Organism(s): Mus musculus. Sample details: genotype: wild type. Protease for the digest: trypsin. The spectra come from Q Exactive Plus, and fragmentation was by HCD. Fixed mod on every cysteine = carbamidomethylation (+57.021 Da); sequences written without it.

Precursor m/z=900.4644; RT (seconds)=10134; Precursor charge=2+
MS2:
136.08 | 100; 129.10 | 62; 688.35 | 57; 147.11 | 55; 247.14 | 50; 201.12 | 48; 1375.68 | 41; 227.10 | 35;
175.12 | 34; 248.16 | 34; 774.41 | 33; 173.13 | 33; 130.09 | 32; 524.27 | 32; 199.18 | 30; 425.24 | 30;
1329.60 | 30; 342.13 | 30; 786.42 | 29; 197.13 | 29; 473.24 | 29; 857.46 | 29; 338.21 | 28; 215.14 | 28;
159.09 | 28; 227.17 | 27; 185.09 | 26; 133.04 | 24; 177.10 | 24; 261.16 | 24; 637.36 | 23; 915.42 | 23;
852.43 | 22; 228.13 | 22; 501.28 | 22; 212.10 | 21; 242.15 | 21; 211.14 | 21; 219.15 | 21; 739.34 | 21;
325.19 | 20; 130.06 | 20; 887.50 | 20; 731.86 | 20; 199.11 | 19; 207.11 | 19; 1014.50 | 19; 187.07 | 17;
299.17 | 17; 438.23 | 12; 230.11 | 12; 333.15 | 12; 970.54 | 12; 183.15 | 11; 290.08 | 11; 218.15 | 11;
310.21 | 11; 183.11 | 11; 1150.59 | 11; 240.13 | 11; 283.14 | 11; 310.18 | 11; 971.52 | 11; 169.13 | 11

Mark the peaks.
147.11 = y1+; 248.16 = y2+; 524.27 = y4+; 637.36 = y5+; 774.41 = y6+; 887.50 = y7+; 1375.68 = y11+; 688.35 = y11++; 731.86 = y12++; 338.21 = b3+; 425.24 = b4+; 129.10 = y1-H2O+; 130.09 = y1-NH3+; 207.11 = b2-H2O+; 197.13 = a2+; 310.21 = a3+; 342.13 = internal PED; 739.34 = internal PEDFLH

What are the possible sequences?
[Gln->pyro-Glu]-QLLSPEDFLHLFETK - 99%